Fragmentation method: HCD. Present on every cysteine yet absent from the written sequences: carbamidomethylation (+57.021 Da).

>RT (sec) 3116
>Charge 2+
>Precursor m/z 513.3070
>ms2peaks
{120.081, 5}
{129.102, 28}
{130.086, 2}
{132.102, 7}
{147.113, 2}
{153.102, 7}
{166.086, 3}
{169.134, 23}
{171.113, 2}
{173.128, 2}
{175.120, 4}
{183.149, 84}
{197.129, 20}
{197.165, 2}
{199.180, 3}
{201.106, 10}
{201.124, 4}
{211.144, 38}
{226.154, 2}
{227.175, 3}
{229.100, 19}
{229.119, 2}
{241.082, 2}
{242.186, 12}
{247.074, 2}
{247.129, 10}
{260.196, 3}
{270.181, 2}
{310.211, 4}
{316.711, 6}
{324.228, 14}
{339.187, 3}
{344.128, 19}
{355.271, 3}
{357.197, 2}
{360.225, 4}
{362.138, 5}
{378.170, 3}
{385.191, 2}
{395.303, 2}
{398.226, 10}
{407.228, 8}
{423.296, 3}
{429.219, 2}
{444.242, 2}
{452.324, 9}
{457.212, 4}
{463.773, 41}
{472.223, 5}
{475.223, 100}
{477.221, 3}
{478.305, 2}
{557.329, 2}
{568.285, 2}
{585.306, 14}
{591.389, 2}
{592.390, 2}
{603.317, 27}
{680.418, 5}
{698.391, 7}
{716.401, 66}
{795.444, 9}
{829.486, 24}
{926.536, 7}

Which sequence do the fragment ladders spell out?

The precursor, m/z 513.3070 with charge state 2+, has neutral mass 1024.599 Da.

From the C-terminus, the y series, with water plus one proton (19.018) as its origin:
y1 132.102: +113.084 = L/I
y2 247.129: +115.027 = D
y3 378.170: +131.041 = M
y4 475.223: +97.053 = P
y5 603.317: +128.094 = K
y6 716.401: +113.084 = L/I
y7 829.486: +113.085 = L/I
y8 926.536: +97.050 = P
From the final y ion to the full peptide (MH+): 99.07 = V

Stepping through the b ions from the N-terminus, beginning from a proton (1.007):
b2 197.129: +196.122 = a gap that may be P + V (this step gives no order)
b3 310.211: +113.082 = L/I
b4 423.296: +113.085 = L/I

Match = VPILKPMDL, mass (calc.) = 1024.599 Da. Telling L from I takes more than these masses.

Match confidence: 0.99
Identified fragments:
132.102 → y(1)
247.129 → y(2)
378.170 → y(3)
475.223 → y(4)
603.317 → y(5)
716.401 → y(6)
829.486 → y(7)
926.536 → y(8)
463.773 → y(8)^2+
197.129 → b(2)
310.211 → b(3)
423.296 → b(4)
229.119 → y(2)-H2O
457.212 → y(4)-H2O
585.306 → y(5)-H2O
698.391 → y(6)-H2O
169.134 → a(2)
395.303 → a(4)
183.149 → PI-CO internal
199.180 → IL-CO internal
201.106 → PM-CO internal
211.144 → PI internal
226.154 → KP internal
227.175 → IL internal
229.100 → PM internal
242.186 → LK internal
247.074 → MD internal
324.228 → PIL internal
344.128 → PMD internal
355.271 → ILK internal
357.197 → KPM internal
452.324 → PILK internal
472.223 → KPMD internal
680.418 → PILKPM internal